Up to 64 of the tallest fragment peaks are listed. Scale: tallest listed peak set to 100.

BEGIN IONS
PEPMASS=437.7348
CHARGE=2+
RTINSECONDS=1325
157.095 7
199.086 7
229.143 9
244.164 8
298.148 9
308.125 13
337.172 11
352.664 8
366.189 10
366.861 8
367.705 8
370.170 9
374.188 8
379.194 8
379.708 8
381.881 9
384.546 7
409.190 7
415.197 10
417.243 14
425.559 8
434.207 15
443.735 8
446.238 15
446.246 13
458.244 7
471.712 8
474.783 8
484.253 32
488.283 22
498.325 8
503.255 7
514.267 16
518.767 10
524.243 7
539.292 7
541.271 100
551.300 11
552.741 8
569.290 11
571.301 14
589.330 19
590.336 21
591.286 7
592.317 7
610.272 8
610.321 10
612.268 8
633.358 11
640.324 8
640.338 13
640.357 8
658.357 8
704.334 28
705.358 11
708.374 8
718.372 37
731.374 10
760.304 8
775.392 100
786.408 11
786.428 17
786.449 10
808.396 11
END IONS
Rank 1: VGETAEIR - very strong
Modifications: none
Error: -0.6 ppm
Share of listed intensity explained: 23%
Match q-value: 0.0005
Precursor neutral mass: 873.455 Da
Order taken from the database: E6-R8
Labelled peaks:
417.243	y3
488.283	y4
589.330	y5
718.372	y6
775.392	y7
157.095	b2
379.194	y7-18(2+)

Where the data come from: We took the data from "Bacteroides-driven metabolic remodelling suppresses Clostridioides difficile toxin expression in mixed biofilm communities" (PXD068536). Sample: Phocaeicola dorei CL02T00C15. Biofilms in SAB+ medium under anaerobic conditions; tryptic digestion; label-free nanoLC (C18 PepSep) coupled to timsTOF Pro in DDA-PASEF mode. Digestion: trypsin. What were the spectra measured on? timsTOF Pro.